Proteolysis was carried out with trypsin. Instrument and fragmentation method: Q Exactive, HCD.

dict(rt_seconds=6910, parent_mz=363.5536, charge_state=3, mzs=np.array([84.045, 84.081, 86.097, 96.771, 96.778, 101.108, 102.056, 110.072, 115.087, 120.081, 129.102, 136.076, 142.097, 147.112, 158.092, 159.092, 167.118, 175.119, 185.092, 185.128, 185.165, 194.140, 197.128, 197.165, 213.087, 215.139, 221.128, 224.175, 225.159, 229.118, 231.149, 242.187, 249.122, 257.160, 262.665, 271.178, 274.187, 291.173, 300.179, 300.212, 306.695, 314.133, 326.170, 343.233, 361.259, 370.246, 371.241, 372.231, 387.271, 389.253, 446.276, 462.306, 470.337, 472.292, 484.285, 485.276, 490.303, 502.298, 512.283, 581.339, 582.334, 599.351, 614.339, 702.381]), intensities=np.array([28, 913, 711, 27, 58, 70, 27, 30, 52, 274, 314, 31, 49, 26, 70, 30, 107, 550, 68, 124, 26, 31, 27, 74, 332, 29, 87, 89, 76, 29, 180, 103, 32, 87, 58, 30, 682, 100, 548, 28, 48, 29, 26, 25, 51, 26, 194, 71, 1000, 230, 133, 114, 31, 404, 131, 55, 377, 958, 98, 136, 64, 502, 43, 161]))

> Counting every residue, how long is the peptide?
Number of residues: 9.

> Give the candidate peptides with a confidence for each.
- KLFTPDLVR 99%

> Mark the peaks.
y1	175.119
y2	274.187
y3	387.271
y3^2	194.140
y4	502.298
y5	599.351
y5^2	300.179
b2	242.187
b3	389.253
b4	490.303
b6	702.381
y1-17	158.092
y2-17	257.160
y3-17	370.246
y4-18	484.285
y4-17	485.276
y5-18	581.339
y5-18^2	291.173
b2-18	224.175
b2-17	225.159
b3-18	371.241
b3-17	372.231
b4-18	472.292
a1	101.108
a3	361.259
a4	462.306
internal-PD-28	185.092
internal-PD	213.087
internal-FT-28	221.128
internal-DL	229.118
internal-FT	249.122
internal-TPD	314.133
internal-PDL	326.170
Imm-K-17	84.081
Imm-L/I	86.097
Imm-F	120.081

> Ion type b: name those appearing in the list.
b2, b3, b4 and b6.

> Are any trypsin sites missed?
Cleavage did not occur after K1; the total is 1.

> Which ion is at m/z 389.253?
What appears at m/z 389.253 is b3, namely the first 3 residues (KLF), charge 1+.